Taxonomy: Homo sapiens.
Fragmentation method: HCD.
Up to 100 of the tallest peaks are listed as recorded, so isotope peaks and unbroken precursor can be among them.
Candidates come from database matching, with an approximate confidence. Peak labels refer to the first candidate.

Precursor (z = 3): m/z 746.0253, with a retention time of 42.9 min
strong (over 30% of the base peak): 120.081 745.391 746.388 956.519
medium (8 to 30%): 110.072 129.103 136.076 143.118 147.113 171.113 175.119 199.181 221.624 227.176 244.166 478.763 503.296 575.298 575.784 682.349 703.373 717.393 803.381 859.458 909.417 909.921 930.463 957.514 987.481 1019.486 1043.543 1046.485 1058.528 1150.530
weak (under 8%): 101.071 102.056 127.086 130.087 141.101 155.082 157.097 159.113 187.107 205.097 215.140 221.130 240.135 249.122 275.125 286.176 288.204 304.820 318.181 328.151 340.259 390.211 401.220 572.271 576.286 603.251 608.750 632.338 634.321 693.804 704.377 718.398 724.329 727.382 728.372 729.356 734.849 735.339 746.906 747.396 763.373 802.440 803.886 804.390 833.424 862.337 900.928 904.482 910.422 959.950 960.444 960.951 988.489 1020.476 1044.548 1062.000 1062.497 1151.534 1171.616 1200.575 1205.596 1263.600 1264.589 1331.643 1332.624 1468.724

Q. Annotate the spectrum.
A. imm. F at 120.081, y9 at 956.519, y16++ isotope at 909.921, y16++ at 909.417, y6 at 703.373, y1 at 175.119, imm. H at 110.072, y9 isotope at 957.514, y14++ at 803.381, b2 at 171.113, y4 at 503.296, y8 at 859.458, a2 at 143.118, y9++ at 478.763, y10 at 1043.543, y19++ at 1062.000, y14++ isotope at 803.886, y12 at 1331.643, y5 at 632.338, y19++ isotope at 1062.497, imm. Q at 101.071, imm. E at 102.056, y10 isotope at 1044.548, b3 at 318.181, y16++ 2nd isotope at 910.422, y17++ isotope at 960.444, y17++ at 959.950, y6 isotope at 704.377, y17++ 2nd isotope at 960.951, b4-H2O at 401.220, y13++ at 734.849, y7 at 802.440, y3 at 390.211, y11 at 1171.616, y13 at 1468.724, y14++ 2nd isotope at 804.390

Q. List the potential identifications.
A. LGFTPDHHC(+57.02)QSPGVAELSQR
Probability correct: 99%
Runners-up: none

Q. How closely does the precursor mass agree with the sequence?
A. Computed m/z 746.0236, giving +2.2 ppm error.

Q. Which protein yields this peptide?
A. Solute carrier family 22 member 1 (SLC22A1, O15245), residues 42 to 61.

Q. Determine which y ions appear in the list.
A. y1, y3, y4, y5, y6, y7, y8, y9, y10, y11, y12, y13, y14, y16, y17 and y19.